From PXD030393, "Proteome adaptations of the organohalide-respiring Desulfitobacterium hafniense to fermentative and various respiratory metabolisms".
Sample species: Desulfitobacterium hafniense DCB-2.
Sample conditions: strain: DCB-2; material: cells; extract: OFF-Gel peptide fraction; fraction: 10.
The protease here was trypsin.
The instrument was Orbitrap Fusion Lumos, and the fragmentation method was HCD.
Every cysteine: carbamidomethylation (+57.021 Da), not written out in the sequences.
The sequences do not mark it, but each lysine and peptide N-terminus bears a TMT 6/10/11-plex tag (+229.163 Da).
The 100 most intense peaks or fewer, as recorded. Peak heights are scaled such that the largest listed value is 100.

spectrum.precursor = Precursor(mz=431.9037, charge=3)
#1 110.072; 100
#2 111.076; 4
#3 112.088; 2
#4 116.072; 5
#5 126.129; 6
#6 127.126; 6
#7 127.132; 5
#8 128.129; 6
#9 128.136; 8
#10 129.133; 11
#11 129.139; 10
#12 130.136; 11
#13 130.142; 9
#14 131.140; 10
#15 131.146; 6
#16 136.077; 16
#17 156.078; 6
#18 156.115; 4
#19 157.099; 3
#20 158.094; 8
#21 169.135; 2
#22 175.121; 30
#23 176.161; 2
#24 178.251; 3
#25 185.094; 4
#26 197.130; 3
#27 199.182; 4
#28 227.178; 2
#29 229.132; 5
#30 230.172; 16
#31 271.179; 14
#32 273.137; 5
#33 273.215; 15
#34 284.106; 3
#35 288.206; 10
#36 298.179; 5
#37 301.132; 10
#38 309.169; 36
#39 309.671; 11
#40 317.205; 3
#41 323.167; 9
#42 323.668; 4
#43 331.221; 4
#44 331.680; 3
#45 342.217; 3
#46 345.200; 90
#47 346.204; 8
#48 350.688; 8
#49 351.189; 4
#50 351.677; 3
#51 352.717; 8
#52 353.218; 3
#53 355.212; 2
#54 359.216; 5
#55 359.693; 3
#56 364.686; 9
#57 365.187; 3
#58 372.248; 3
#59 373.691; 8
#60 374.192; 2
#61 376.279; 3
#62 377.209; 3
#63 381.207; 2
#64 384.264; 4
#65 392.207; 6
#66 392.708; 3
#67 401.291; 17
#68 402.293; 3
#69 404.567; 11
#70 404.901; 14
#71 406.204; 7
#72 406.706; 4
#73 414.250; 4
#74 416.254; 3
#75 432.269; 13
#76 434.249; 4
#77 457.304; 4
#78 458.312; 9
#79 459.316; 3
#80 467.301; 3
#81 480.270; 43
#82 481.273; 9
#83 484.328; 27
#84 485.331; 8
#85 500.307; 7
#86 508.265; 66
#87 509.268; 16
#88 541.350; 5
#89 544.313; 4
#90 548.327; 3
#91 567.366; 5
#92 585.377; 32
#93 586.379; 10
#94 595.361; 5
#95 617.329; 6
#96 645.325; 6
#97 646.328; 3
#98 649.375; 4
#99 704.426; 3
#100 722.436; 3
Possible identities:
1. DYHTM(+15.99)LLR (99%)
Monoisotopic mass: 1292.6750 Da
Mass error: +11.0 ppm
Protein match: Prokaryotic membrane lipoprotein lipid attachment site profile (Dhaf_2095, B8FRZ3)
Precursor neutral mass: 1292.689 Da
Order not fixed by the main ion series: none
Ion assignments:
| m/z | ion |
|---|---|
| 175.12 | y1 |
| 288.21 | y2 |
| 401.29 | y3 |
| 548.33 | y4 |
| 649.38 | y5 |
| 345.20 | b1 |
| 508.27 | b2 |
| 645.33 | b3 |
| 323.17 | b3++ |
| 373.69 | b4++ |
| 158.09 | y1-NH3 |
| 271.18 | y2-NH3 |
| 384.26 | y3-NH3 |
| 484.33 | y4-CH4SO |
| 585.38 | y5-CH4SO |
| 722.44 | y6-CH4SO |
| 364.69 | b4-H2O++ |
| 317.21 | a1 |
| 480.27 | a2 |
| 617.33 | a3 |
| 199.18 | int(LL-CO) |
| 227.18 | int(LL) |
| 273.14 | int(YH-CO) |
| 301.13 | int(YH) |
| 110.07 | imm H |
| 112.09 | imm R-NH3 |
| 136.08 | imm Y |
| 230.17 | cleaved tag |
| 126.13 | reporter |
| 127.13 | reporter |
| 127.13 | reporter |
| 128.13 | reporter |
| 128.14 | reporter |
| 129.13 | reporter |
| 129.14 | reporter |
| 130.14 | reporter |
| 130.14 | reporter |
| 131.14 | reporter |
| 131.15 | reporter |
| 111.08 | imm H iso1 |
| 323.67 | b3++ iso1 |
| 346.20 | b1 iso1 |
| 365.19 | b4-H2O++ iso1 |
| 374.19 | b4++ iso1 |
| 402.29 | y3 iso1 |
| 481.27 | a2 iso1 |
| 485.33 | y4-CH4SO iso1 |
| 509.27 | b2 iso1 |
| 586.38 | y5-CH4SO iso1 |
| 646.33 | b3 iso1 |